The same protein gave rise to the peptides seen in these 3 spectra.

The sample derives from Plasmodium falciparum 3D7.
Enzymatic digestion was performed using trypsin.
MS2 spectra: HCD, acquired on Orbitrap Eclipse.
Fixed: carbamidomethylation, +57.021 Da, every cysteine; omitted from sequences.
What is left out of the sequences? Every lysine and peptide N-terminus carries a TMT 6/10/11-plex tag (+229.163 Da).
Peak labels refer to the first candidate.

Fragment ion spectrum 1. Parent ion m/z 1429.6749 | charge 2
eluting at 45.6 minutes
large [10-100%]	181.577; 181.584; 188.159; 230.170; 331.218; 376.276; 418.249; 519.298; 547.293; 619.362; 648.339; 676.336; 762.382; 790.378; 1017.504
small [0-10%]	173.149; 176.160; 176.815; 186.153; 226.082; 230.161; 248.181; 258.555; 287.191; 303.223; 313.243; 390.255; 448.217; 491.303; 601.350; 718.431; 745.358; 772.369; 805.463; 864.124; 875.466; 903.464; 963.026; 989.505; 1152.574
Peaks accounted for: y_1 +K (376.276) | y_2 +D (491.303) | y_3 +Q (619.362) | y_4 +V (718.431) | y_5 +S (805.463) | b_1 +T (331.218) | b_2 +S (418.249) | b_3 +E (547.293) | b_4 +E (676.336) | b_5 +N (790.378) | b_6 +I (903.464) | b_7 +N (1017.504) | y_3-H2O (601.350) | b_5-H2O (772.369) | a_1 (303.223) | a_2 (390.255) | a_3 (519.298) | a_4 (648.339) | a_5 (762.382) | a_6 (875.466) | a_7 (989.505) | intact tag (230.170)
Likeliest peptide: TSEENINYNSNNSNENSVQDK (0.99)

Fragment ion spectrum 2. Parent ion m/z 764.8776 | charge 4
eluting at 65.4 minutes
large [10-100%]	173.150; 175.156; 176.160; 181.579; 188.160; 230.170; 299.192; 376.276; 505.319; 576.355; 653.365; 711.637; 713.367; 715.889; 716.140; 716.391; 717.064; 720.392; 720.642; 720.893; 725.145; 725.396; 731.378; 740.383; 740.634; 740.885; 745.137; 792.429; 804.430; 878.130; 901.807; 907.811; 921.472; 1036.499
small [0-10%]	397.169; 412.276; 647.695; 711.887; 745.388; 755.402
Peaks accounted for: y_1 +K (376.276) | y_2 +E (505.319) | y_3 +A (576.355) | y_5 +SE (792.429) | y_6 +E (921.472) | y_7 +D (1036.499) | y_10²⁺ +VKD (804.430) | b_1 +S(ph) (397.169) | b_2-H3PO4 (412.276) | b_5-H3PO4 (713.367) | parent-H3PO4⁴⁺ (740.383) | intact tag (230.170) | parent-H3PO4⁴⁺ M+1 (740.634) | parent-H3PO4⁴⁺ M+2 (740.885)
Likeliest peptide: S(ph)LGEDNKS(ph)VKDDESEAEK (0.99)

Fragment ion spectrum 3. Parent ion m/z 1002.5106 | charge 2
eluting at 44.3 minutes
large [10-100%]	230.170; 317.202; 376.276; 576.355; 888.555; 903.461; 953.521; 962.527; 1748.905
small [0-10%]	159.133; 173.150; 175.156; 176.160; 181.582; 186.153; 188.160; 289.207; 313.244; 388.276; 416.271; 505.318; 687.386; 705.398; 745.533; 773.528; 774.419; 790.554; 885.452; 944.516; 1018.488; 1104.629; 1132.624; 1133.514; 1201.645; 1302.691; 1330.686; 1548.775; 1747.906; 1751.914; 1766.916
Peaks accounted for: y_1 +K (376.276) | y_2 +E (505.318) | y_3 +A (576.355) | y_4 +E (705.398) | b_1 +S (317.202) | b_2 +V (416.271) | b_3 +K (773.528) | b_4 +D (888.555) | b_6 +DE (1132.624) | y_4-H2O (687.386) | y_5-H3PO4 (774.419) | y_6-H3PO4 (903.461) | y_7-H3PO4 (1018.488) | y_8-H3PO4 (1133.514) | b_7-H3PO4 (1201.645) | b_8-H3PO4 (1330.686) | a_1 (289.207) | a_2 (388.276) | a_3 (745.533) | a_6 (1104.629) | parent-H3PO4²⁺ (953.521) | intact tag (230.170)
Likeliest peptide: SVKDDES(ph)EAEK (0.99)

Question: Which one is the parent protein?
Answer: RNA-binding protein musashi, putative (PF3D7_0916700, Q8I2Y5).

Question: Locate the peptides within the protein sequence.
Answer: TSEENINYNSNNSNENSVQDK (2-22), SLGEDNKSVKDDESEAEK (82-99), SVKDDESEAEK (89-99).

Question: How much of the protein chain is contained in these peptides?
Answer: 39 of 388 residues covered (10%).